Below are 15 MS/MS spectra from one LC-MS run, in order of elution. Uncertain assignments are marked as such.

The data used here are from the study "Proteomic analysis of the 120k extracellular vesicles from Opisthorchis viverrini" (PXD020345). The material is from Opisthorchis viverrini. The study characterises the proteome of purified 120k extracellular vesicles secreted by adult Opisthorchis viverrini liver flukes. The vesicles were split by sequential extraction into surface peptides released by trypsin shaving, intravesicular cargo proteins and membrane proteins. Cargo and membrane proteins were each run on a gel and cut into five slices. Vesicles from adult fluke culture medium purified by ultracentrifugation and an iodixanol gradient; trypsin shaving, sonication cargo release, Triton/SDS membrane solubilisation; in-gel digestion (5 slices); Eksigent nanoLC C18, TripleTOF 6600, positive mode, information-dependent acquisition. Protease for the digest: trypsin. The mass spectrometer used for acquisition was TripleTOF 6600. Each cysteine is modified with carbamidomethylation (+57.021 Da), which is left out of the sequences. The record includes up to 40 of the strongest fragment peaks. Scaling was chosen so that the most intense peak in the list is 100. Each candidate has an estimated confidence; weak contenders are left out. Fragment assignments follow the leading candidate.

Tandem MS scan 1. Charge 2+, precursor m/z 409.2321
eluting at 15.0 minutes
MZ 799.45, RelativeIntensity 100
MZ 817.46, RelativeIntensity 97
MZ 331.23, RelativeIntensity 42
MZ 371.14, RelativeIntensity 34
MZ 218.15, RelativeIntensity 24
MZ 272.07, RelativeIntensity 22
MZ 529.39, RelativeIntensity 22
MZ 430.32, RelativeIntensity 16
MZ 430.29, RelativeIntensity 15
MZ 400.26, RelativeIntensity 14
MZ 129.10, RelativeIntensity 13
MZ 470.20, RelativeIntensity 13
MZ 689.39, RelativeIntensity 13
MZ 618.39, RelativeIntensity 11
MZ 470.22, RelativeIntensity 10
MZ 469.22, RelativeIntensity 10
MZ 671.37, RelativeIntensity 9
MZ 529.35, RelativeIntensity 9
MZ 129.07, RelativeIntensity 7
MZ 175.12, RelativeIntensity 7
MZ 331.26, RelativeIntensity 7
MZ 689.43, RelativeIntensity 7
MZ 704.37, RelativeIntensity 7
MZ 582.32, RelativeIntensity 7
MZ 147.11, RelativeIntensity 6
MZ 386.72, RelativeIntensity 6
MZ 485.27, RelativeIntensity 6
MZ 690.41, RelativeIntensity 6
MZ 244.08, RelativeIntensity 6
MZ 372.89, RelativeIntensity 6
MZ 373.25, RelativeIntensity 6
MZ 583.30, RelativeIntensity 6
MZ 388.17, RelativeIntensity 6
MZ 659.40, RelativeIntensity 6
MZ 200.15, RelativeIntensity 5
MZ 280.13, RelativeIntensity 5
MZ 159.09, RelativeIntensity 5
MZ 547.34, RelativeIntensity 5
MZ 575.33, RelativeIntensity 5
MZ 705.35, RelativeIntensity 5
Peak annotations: 147.11 (y1 +K), 218.15 (y2 +A), 331.23 (y3 +L), 430.29 (y4 +V), 529.39 (y5 +V), 689.39 (y6 +C), 388.17 (b3 +QCV), 671.37 (b6 +VLA), 129.10 (y1-18), 272.07 (b2-17), 371.14 (b3-17), 469.22 (b4-18), 470.20 (b4-17), 582.32 (b5-18), 583.30 (b5-17), 817.46 (parent)
What it could be:
1. QCVVLAK 98%
Backbone bonds with an ion: 6 of 6; Taxon: Opisthorchis viverrini; Neutral mass: 816.450 Da

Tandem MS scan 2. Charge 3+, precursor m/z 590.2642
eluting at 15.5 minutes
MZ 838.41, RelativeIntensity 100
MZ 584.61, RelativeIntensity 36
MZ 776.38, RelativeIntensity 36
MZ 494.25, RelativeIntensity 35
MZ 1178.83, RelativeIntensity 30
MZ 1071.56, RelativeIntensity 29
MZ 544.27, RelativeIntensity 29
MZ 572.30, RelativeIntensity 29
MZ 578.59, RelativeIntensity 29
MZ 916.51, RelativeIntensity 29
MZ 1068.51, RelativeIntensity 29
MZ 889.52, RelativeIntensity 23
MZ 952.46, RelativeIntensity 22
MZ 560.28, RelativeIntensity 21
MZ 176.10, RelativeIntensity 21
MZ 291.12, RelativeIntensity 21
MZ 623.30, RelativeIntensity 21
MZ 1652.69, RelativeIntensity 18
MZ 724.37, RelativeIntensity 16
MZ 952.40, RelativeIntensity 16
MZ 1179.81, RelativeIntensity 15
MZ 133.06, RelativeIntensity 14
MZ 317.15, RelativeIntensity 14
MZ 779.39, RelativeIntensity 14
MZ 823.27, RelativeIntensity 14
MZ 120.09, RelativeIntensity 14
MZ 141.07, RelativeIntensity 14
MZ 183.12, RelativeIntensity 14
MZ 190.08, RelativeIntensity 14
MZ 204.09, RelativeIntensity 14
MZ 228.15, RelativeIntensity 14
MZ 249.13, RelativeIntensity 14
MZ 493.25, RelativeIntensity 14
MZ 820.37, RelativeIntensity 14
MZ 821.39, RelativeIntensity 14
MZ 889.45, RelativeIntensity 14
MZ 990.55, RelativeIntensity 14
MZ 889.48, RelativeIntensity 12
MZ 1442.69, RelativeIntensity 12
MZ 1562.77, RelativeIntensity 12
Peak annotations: no assignments
What it could be: none found
Neutral mass: 1767.771 Da

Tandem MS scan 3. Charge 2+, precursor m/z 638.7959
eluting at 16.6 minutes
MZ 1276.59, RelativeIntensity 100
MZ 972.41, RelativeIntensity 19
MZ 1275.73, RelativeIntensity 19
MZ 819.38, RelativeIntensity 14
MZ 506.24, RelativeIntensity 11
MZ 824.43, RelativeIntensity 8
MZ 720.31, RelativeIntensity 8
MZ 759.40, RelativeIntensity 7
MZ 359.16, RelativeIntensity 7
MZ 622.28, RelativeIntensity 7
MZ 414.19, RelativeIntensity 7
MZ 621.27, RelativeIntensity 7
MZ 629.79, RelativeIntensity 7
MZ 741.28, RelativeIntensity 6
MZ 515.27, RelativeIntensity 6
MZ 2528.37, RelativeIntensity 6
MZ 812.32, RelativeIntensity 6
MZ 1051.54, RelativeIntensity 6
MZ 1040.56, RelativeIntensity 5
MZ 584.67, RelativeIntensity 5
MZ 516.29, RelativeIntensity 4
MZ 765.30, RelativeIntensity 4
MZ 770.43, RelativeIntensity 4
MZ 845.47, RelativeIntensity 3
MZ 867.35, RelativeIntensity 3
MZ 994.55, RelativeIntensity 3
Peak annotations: 621.27 (y5), 720.31 (y6 +V), 819.38 (y7 +V), 359.16 (y3-18), 629.79 (parent-18(2+)), 1276.59 (parent)
What it could be:
1. CPTVVVDESDR 90%
Backbone bonds with an ion: 3 of 10; Neutral mass: 1275.577 Da

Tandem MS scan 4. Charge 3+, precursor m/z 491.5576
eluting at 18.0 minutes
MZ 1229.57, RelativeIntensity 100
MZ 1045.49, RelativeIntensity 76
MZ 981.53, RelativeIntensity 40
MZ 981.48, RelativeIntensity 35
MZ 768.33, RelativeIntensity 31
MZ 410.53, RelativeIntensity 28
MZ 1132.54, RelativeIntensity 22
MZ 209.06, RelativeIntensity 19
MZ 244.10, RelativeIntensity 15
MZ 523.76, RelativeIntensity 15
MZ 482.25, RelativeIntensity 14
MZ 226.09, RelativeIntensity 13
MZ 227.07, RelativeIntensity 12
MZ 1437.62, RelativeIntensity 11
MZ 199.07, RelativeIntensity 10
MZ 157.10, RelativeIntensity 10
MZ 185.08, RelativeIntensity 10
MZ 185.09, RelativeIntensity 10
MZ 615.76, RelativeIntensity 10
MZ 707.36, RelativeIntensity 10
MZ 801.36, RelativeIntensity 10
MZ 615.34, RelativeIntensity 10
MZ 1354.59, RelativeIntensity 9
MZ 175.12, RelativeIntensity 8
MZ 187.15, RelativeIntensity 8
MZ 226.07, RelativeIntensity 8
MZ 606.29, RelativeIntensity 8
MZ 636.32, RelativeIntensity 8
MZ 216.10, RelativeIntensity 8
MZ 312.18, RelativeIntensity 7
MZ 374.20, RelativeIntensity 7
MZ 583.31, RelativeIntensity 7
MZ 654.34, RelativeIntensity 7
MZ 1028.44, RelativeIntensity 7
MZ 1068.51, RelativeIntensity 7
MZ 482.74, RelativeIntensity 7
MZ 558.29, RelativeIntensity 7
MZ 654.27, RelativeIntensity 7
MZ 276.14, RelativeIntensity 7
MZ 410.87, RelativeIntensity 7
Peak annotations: 175.12 (y1 +R), 312.18 (y2 +H), 654.34 (y5 +DNI), 801.36 (y6 +M(+15.99)), 1045.49 (y8 +PF), 1132.54 (y9 +S), 1229.57 (y10 +P), 410.53 (y10(3+)), 244.10 (b2 +EN), 636.32 (y5-18), 981.48 (y8-64), 1028.44 (y8-17), 1068.51 (y9-64), 606.29 (y10-18(2+)), 226.09 (b2-18), 227.07 (b2-17), 654.27 (b6-18), 216.10 (a2), 157.10 (int PS-28), 185.09 (int PS)
What it could be:
1. ENPSPFM(+15.99)DNIHR 99%
Backbone bonds with an ion: 7 of 11; Neutral mass: 1471.651 Da

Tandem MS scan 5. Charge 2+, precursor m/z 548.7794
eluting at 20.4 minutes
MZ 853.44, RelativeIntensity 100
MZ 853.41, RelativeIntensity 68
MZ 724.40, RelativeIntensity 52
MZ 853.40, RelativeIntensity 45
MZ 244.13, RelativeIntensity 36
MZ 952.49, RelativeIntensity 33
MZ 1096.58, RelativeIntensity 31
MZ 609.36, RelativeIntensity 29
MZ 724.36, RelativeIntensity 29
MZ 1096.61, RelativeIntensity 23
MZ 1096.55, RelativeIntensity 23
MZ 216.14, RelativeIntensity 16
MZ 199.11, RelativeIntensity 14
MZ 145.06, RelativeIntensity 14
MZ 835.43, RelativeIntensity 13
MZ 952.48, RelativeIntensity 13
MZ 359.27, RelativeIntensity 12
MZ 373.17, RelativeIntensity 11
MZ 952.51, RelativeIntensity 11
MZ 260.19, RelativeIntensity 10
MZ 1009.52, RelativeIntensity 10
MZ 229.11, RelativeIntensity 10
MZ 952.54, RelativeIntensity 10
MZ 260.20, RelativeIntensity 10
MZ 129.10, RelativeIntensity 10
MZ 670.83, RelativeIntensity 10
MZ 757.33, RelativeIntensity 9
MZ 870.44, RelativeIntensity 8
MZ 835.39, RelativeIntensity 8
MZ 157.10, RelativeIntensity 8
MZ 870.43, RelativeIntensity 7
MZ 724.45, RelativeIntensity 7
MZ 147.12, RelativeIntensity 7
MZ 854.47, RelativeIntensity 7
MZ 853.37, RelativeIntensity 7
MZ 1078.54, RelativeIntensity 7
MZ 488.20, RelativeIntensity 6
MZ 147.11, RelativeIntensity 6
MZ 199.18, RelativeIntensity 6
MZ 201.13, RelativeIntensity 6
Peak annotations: 147.11 (y1 +K), 260.19 (y2 +L), 1009.52 (y9), 201.13 (b2 +SI), 129.10 (y1-18), 1096.55 (parent)
What it could be:
1. SISAFDSELK 75%
2. something unlisted 25%
Neutral mass: 1095.544 Da

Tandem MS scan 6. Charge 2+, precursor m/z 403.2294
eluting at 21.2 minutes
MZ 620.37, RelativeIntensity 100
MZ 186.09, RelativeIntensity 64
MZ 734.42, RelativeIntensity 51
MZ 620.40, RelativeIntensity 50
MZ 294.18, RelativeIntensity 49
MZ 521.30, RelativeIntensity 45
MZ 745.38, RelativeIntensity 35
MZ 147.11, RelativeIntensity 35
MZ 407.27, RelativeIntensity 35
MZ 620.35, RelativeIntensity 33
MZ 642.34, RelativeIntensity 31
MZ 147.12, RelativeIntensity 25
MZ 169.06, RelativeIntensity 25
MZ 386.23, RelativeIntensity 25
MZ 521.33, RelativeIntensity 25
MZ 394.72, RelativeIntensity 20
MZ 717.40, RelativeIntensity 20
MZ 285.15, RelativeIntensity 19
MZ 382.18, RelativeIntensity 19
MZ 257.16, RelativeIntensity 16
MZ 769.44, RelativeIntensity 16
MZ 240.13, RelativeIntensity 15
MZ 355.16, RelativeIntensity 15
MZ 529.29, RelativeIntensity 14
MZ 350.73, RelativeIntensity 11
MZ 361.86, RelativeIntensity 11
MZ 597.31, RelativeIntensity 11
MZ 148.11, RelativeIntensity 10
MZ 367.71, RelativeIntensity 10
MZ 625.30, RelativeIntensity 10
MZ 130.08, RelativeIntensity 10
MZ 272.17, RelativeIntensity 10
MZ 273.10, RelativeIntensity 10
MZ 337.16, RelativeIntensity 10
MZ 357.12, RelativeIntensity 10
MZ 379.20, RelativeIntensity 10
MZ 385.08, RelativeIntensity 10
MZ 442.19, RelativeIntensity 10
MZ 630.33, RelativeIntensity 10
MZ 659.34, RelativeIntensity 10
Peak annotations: 147.11 (y1 +K), 294.18 (y2 +F), 407.27 (y3 +I), 521.30 (y4 +N), 620.37 (y5 +V), 734.42 (y6 +N), 367.71 (y6(2+)), 186.09 (b2 +AN), 285.15 (b3 +V), 659.34 (b6 +NIF), 130.08 (y1-17), 717.40 (y6-17), 169.06 (b2-17), 382.18 (b4-17), 642.34 (b6-17), 257.16 (a3), 394.72 (parent-17(2+))
What it could be:
1. ANVNIFK 95%
Backbone bonds with an ion: 6 of 6; Neutral mass: 804.444 Da

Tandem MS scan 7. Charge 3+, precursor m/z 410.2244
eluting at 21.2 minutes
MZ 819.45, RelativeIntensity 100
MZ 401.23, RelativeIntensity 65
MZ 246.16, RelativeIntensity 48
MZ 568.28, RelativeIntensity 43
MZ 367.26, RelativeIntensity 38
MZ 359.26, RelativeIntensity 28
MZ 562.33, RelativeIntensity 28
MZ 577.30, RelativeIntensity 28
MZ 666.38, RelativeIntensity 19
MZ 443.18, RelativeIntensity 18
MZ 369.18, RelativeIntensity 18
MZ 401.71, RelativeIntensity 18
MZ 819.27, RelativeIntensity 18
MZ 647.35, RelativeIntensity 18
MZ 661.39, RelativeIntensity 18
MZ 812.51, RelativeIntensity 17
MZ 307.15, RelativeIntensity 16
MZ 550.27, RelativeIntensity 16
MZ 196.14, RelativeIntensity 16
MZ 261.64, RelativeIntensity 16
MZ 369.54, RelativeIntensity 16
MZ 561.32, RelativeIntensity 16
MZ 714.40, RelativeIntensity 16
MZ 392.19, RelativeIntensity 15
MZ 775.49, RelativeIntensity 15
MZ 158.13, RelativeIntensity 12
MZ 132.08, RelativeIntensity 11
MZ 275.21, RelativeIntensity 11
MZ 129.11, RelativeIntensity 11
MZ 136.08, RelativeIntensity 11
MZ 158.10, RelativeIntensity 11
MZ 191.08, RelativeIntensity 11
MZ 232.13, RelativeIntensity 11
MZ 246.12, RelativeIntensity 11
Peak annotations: no assignments
What it could be: no reliable match
Neutral mass: 1227.651 Da

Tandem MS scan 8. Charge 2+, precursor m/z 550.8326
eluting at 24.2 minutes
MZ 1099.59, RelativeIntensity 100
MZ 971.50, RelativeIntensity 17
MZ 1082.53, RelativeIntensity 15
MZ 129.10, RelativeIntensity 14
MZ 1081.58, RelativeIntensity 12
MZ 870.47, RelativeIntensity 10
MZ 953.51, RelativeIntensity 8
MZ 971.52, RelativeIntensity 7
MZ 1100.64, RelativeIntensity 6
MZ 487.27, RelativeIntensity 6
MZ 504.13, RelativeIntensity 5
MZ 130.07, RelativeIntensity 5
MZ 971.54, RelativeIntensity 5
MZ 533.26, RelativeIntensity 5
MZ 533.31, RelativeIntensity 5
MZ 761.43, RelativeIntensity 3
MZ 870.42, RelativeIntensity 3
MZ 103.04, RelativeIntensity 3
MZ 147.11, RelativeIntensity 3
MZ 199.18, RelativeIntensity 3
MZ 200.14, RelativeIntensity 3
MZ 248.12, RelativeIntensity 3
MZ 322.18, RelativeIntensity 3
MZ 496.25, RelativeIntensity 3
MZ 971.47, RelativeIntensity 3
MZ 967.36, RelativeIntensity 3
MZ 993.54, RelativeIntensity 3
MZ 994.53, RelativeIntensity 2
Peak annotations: no assignments
What it could be: no confident match
Neutral mass: 1099.651 Da

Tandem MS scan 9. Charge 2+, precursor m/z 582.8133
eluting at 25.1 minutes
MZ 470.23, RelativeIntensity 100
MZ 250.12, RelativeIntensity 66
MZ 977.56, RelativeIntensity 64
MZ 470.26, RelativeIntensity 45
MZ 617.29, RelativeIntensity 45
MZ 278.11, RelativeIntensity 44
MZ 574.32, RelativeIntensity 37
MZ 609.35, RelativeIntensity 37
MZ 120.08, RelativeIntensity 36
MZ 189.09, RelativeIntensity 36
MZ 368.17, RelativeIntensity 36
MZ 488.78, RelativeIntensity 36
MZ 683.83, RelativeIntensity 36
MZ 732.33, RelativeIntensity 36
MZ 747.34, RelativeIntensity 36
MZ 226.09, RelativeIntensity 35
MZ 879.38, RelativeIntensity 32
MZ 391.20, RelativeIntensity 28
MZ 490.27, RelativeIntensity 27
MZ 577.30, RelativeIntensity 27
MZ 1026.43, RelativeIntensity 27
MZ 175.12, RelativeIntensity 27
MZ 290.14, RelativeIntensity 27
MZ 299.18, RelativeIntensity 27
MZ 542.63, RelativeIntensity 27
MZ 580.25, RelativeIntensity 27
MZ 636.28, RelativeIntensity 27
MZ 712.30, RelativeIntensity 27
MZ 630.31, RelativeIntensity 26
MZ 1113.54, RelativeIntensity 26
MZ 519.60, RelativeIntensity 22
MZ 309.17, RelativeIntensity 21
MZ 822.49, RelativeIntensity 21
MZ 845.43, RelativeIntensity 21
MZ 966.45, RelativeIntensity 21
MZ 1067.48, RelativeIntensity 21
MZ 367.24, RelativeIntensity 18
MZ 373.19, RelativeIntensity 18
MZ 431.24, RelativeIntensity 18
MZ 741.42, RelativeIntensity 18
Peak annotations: no assignments
What it could be: no peptide assigned
Neutral mass: 1163.612 Da

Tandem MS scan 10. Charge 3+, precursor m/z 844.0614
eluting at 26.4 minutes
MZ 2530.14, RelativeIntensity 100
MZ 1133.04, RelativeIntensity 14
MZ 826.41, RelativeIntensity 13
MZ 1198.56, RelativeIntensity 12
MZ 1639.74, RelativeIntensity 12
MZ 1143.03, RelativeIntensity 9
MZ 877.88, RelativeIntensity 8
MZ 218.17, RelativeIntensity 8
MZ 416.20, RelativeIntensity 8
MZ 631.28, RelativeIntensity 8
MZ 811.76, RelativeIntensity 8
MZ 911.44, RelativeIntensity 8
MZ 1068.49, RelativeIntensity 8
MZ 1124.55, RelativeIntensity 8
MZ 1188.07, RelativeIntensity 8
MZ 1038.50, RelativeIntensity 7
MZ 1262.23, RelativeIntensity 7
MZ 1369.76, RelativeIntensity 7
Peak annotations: 1038.50 (y9), 1198.56 (y10 +C), 1068.49 (y19(2+)), 1124.55 (b10), 1639.74 (b14), 877.88 (b15(2+) +D), 1143.03 (b20(2+)), 1188.07 (y21-18(2+)), 2530.14 (parent)
What it could be:
1. HEQLSVSEITHACFDPSSQMVK 90%
Backbone bonds with an ion: 7 of 21; Neutral mass: 2529.162 Da

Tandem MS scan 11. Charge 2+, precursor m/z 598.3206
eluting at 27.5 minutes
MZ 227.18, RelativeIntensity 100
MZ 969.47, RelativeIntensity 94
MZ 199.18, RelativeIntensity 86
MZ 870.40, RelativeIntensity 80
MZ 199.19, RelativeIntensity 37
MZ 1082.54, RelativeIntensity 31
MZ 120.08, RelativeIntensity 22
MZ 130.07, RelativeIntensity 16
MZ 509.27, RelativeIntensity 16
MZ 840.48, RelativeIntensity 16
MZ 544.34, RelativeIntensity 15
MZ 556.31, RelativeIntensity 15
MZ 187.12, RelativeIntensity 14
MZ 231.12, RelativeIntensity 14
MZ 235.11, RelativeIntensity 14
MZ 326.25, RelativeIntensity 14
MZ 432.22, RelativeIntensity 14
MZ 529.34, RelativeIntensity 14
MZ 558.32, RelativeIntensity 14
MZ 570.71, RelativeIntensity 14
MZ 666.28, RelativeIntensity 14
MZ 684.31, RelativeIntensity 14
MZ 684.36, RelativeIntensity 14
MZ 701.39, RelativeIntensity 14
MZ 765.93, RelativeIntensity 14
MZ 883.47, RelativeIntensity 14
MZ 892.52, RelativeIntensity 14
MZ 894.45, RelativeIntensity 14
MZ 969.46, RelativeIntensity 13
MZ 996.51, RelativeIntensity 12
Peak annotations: 684.31 (y6), 870.40 (y7 +W), 969.47 (y8 +V), 1082.54 (y9 +I), 227.18 (b2 +LI), 326.25 (b3 +V), 199.18 (a2)
What it could be:
1. LIVWDTYTGK 85%
2. something unlisted 15%
Backbone bonds with an ion: 4 of 9; Neutral mass: 1194.627 Da

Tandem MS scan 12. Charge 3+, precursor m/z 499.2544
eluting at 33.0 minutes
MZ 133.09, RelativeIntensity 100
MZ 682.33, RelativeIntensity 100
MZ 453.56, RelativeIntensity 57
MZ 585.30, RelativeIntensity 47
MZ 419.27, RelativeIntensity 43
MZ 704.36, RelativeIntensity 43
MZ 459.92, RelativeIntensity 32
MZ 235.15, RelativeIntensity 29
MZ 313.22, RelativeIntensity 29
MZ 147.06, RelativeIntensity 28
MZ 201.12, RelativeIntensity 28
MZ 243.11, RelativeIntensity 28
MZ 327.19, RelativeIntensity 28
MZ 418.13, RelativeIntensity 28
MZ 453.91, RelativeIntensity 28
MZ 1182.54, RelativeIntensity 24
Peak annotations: no assignments
What it could be: not identified
Neutral mass: 1494.741 Da

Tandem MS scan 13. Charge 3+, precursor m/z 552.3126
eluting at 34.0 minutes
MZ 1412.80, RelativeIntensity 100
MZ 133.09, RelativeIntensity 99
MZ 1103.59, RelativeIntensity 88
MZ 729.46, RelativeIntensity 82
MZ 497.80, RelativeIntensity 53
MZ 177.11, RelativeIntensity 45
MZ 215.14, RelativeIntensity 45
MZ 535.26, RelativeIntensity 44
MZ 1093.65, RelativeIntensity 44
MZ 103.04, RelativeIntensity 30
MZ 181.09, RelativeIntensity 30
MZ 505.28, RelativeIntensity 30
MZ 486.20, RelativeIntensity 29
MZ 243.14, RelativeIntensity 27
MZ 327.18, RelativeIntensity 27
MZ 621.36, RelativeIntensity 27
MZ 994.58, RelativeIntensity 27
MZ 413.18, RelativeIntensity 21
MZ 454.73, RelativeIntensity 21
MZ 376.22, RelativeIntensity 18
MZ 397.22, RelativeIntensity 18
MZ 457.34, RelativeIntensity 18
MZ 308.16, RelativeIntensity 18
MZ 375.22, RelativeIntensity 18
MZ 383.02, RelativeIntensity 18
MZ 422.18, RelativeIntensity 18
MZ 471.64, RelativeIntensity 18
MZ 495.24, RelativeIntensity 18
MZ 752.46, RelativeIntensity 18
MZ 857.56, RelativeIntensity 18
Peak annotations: 729.46 (y6), 994.58 (y8 +HQ), 497.80 (y8(2+)), 1093.65 (y9 +V), 1412.80 (y12 +TAF), 243.14 (b2 +EL), 397.22 (b4-18), 454.73 (b8-18(2+)), 215.14 (a2)
What it could be:
1. ELTAFVHQLQLSLR 70%
2. something unlisted 30%
Neutral mass: 1653.916 Da

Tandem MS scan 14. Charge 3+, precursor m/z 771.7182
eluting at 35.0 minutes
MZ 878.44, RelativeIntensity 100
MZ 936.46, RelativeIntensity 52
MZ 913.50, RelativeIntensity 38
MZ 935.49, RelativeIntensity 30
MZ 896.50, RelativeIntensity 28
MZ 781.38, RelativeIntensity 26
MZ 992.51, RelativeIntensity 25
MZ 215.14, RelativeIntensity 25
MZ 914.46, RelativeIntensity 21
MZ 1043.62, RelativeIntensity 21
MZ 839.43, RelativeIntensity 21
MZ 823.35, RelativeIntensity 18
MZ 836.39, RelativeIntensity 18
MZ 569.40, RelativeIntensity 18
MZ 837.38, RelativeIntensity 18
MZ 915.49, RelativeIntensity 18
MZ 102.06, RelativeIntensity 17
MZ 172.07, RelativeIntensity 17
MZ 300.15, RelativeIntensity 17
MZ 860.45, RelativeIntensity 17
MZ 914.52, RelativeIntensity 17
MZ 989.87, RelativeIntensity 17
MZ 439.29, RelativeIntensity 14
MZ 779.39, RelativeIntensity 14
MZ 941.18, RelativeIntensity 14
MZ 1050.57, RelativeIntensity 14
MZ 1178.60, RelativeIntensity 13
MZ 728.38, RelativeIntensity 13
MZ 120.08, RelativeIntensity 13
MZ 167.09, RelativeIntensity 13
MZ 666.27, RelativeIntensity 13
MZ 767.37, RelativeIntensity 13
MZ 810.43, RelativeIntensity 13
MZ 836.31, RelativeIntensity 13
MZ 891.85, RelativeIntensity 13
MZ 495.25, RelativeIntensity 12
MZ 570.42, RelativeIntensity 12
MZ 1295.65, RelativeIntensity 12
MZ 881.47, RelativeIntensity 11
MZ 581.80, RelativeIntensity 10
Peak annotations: no assignments
What it could be: unknown
Neutral mass: 2312.133 Da

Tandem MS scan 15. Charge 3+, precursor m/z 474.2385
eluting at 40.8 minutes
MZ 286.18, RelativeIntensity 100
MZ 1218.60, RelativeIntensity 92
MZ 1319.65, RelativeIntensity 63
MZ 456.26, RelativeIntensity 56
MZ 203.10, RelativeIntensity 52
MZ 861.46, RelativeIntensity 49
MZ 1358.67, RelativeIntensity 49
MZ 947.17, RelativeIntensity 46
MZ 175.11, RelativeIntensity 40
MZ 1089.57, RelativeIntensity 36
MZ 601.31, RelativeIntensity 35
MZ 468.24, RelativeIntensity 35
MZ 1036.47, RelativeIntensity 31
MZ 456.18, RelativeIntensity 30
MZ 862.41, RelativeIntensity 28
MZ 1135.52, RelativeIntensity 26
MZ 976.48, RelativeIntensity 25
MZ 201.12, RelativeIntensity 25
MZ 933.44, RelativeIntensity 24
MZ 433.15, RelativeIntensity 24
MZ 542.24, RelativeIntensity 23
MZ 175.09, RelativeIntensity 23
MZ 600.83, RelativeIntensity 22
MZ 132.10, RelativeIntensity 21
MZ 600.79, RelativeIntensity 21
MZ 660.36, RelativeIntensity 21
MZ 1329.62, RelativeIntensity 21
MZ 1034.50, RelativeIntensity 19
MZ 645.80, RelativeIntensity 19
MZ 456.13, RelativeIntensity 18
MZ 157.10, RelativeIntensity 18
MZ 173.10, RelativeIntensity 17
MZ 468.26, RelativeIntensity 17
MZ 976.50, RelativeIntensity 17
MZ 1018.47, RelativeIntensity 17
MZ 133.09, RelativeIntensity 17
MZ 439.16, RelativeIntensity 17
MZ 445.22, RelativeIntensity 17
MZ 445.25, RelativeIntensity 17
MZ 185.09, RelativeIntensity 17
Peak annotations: no assignments
What it could be: no reliable match
Neutral mass: 1419.694 Da